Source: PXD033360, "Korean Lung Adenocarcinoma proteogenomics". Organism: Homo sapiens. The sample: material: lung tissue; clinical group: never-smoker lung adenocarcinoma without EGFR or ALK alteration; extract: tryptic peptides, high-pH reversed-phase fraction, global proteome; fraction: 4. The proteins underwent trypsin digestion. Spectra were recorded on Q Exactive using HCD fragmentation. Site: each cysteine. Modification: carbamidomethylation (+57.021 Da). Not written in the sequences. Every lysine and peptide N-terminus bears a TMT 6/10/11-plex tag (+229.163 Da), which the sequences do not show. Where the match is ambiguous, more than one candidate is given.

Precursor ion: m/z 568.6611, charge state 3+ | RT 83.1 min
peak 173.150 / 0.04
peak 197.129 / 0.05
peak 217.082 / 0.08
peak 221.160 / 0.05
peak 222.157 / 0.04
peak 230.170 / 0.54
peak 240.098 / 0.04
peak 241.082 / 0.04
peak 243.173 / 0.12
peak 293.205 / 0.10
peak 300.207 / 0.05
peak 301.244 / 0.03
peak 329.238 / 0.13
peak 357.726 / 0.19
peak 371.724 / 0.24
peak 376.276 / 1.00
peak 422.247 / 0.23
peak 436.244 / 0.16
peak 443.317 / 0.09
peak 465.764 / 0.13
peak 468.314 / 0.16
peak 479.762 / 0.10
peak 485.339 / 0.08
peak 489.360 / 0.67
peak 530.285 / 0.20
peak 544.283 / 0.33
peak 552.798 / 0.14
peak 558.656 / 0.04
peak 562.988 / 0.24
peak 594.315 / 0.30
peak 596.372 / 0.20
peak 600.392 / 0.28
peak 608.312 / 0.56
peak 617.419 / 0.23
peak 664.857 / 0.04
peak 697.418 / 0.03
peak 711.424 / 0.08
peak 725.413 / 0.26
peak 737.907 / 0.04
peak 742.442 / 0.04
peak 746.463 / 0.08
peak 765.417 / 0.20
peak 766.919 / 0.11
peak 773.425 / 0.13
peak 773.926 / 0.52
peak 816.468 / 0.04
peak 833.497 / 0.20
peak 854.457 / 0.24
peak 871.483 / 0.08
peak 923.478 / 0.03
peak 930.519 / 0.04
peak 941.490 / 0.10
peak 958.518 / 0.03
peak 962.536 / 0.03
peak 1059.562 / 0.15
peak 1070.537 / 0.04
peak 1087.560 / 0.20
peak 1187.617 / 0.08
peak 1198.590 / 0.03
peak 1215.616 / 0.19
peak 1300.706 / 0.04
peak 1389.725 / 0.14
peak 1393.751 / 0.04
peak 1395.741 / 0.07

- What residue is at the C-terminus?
  Residue: lysine (K).

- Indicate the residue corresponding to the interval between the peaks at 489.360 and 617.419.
  Observed difference: 128.059. Matching residue: glutamine (Q). Residue mass: 128.059.

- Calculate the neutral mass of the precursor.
  By the relation M = (m/z − 1.00728) × 3, M is 1702.961 Da.

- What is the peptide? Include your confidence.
  VRQEESEQIK [99%]

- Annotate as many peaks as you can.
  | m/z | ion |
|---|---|
| 376.276 | y1 |
| 489.360 | y2 |
| 608.312 | b8 2+ |
| 230.170 | tag ion |
| 544.283 | b7 2+ |
| 600.392 | y3-NH3 |
| 725.413 | b4-NH3 |
| 562.988 | p-NH3 3+ |
| 371.724 | b4 2+ |
| 854.457 | b5-NH3 |
| 617.419 | y3 |
| 596.372 | b3-NH3 |
| 1087.560 | b7 |
| 833.497 | y5 |
| 1215.616 | b8 |
| 436.244 | b5 2+ |
| 468.314 | b2-NH3 |
| 1059.562 | a7 |
| 329.238 | b1 |
| 243.173 | b2 2+ |
| 479.762 | b6 2+ |
| 941.490 | b6-NH3 |
| 485.339 | b2 |
| 1187.617 | a8 |
| 217.082 | int ES |
| 871.483 | b5 |
| 746.463 | y4 |
| 1070.537 | b7-NH3 |
| 664.857 | b9 2+ |
| 742.442 | b4 |
| 816.468 | y5-NH3 |
| 930.519 | a6 |
| 1198.590 | b8-NH3 |
| 958.518 | b6 |
| 301.244 | a1 |
| 962.536 | y6 |

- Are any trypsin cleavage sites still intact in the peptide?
  The number of missed sites is 1: after R2.

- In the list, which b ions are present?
  b1, b2, b4, b5, b6, b7, b8 and b9.

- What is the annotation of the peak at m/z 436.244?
  The ion at m/z 436.244 is b5 2+, corresponding to the first 5 residues (VRQEE), charge 2+.